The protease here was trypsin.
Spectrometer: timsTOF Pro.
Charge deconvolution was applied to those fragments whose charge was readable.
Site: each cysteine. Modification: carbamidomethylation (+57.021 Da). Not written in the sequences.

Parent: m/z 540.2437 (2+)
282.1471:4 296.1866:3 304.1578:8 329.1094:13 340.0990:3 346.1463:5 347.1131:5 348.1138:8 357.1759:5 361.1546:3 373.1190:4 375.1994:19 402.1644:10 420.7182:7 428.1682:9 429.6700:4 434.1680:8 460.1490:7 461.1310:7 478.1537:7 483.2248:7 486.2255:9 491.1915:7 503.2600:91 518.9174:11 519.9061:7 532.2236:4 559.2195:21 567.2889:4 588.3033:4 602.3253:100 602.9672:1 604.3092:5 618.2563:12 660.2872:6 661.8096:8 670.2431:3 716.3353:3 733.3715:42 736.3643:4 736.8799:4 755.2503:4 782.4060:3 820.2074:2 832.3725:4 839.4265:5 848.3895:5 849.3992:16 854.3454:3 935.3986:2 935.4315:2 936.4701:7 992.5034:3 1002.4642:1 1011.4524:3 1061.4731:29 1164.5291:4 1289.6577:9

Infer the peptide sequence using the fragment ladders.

Taking the precursor at m/z 540.2437 with its charge of 2+, we get a neutral mass of 1078.473 Da.

y-ion ladder, read starting at the C-terminus, from H2O plus a proton (19.018):
y2 304.1578: +285.1400 = possibly E + R, or V + W (order not shown)
y3 375.1994: +71.0416 = A
y4 503.2600: +128.0606 = Q
y5 602.3253: +99.0653 = V
y6 733.3715: +131.0462 = M
y7 848.3895: +115.0180 = D
y8 935.4315: +87.0420 = S
How far from the last y ion to MH+? 144.05 = possibly G + S (order not shown)

b series, read from the N-terminus, beginning at a proton (1.007):
b? 347.1131: +346.1058 = possibly C(+57.02) + W (order not shown)
b? 478.1537: +131.0406 = M

That gives {144.05}SDMVQA{285.1400}; these steps do not settle the rest.

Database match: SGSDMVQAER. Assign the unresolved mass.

The gap of 144.05 is SG, calculated 144.053.
The gap of 285.1400 is ER, calculated 285.144.
The whole peptide comes to 1078.471 Da, against 1078.473 measured.

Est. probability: 99%
Annotated peaks: 304.1578 y2 +ER, 375.1994 y3 +A, 503.2600 y4 +Q, 602.3253 y5 +V, 733.3715 y6 +M, 848.3895 y7 +D, 935.4315 y8 +S, 347.1131 b4, 478.1537 b5 +M, 486.2255 y4-NH3, 716.3353 y6-NH3, 329.1094 b4-H2O, 460.1490 b5-H2O, 559.2195 b6-H2O